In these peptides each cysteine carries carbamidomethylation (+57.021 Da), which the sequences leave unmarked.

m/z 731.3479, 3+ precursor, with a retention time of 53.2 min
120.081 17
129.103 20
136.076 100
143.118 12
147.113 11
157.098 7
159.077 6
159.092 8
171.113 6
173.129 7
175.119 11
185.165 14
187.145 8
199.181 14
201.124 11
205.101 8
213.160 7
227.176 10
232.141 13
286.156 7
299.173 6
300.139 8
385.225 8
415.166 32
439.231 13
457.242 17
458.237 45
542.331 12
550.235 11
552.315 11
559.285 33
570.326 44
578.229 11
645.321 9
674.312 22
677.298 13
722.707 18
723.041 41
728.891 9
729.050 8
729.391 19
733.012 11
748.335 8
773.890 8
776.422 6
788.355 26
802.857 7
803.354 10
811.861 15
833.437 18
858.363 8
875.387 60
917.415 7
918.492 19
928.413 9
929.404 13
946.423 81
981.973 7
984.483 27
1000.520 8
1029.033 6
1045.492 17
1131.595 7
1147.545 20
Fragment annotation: 175.119 (y1) | 232.141 (y2) | 458.237 (y4) | 559.285 (y5) | 674.312 (y6) | 788.355 (y7) | 875.387 (y8) | 946.423 (y9) | 1045.492 (y10) | 811.861 (y15^2) | 201.124 (b2) | 457.242 (b5) | 570.326 (b6) | 984.483 (b10) | 1147.545 (b11) | 858.363 (y8-NH3) | 928.413 (y9-H2O) | 929.404 (y9-NH3) | 802.857 (y15-H2O^2) | 803.354 (y15-NH3^2) | 439.231 (b5-H2O) | 552.315 (b6-H2O) | 173.129 (a2) | 542.331 (a6) | 143.118 (int(GI-CO)) | 159.077 (int(SA)) | 171.113 (int(GI)) | 299.173 (int(QGI)) | 300.139 (int(PMA)) | 415.166 (int(PMAD)) | 578.229 (int(PMADY)) | 677.298 (int(PMADYV)) | 136.076 (imm(Y))
Ranking:
* LSAQGIPMADYVASNDTPEGR: near certain
Calculated monoisotopic mass: 2191.0215 Da; Explained intensity: 67%; Cleavages seen: 13 of 20; Neutral mass: 2191.022 Da; Order not fixed by the main ion series: L1-S2, A3-G5, P7-D10, P18-E19

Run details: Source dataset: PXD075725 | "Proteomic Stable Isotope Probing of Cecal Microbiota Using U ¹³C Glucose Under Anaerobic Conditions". Sample details: organism: mouse cecal microbiota; treatment: 100% U-13C glucose labelling; medium: deoxygenated M9 medium with 0.3 g/L sodium thioglycolate; setting: anaerobic incubation. Protein cleavage by trypsin. Measured on Orbitrap Fusion Lumos (HCD).